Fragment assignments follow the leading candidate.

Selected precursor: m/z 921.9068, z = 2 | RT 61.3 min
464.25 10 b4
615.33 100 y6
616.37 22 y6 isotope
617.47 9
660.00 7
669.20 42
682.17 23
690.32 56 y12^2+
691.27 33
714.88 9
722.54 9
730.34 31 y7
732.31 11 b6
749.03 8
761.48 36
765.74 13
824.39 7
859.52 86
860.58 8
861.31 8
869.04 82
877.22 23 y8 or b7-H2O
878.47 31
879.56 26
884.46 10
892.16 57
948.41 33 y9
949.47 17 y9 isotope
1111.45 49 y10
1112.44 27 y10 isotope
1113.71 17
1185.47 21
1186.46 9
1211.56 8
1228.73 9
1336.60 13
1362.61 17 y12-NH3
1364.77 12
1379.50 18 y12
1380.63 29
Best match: YDGQPK[+43.0058]YAM[+15.9949]DPTGQGR
How sure: uncertain
Other candidates: none
Precursor neutral mass: 1841.799 Da

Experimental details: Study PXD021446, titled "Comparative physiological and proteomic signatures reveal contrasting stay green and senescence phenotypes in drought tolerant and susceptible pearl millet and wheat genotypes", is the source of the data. Species listed for the study: Triticum aestivum and [Pennisetum] glaucum subsp. monodii. Sample details: extract: total protein, SDS-PAGE pre-fractionated, in-gel tryptic digest. Enzyme used for proteolysis: trypsin. Precursors were fragmented using CID; instrument: LTQ Orbitrap Elite. Fragment tolerance: 0.5 m/z.